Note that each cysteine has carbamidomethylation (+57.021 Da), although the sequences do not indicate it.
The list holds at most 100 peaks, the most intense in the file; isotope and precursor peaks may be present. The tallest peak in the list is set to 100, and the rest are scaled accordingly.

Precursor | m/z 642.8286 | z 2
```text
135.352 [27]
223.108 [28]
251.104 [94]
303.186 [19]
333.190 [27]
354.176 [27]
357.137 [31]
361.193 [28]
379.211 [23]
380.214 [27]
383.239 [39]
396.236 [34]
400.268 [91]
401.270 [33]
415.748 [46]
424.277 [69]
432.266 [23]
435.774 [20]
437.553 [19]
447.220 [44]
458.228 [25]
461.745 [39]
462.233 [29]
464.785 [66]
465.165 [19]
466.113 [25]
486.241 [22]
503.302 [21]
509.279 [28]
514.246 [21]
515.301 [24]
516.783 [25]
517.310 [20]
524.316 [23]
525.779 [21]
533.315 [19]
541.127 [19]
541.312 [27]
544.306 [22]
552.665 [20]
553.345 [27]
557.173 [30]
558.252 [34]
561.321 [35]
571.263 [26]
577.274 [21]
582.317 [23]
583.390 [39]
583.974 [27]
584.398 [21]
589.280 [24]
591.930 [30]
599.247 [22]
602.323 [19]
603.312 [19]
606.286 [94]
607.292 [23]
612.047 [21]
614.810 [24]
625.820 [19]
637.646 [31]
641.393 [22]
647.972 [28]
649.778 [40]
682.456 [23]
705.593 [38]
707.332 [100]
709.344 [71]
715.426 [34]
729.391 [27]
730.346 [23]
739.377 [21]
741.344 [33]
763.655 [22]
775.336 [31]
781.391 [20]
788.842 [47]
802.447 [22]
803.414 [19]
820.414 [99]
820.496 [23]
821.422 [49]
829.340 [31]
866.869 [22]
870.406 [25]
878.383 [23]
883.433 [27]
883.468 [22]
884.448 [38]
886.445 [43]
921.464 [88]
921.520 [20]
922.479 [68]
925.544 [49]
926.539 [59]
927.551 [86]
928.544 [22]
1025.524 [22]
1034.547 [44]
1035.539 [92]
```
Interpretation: SYLTLTGSEWK [99%]
PTMs: none
Monoisotopic mass: 1283.6398 Da
Intensity explained: 21%
Observed mass: 1283.643 Da
Specificity: one end was not made by the enzyme
Peaks accounted for: 333.19 [y2] | 462.23 [y3] | 606.29 [y5] | 707.33 [y6] | 820.41 [y7] | 921.46 [y8] | 1034.55 [y9] | 251.10 [b2] | 447.22 [b4-H2O] | 223.11 [a2] | 607.29 [y5 isotope] | 821.42 [y7 isotope]

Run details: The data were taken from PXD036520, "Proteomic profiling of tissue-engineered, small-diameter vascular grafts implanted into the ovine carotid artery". Derived from Ovis aries. Protease used: trypsin. For these measurements the instrument was timsTOF Pro.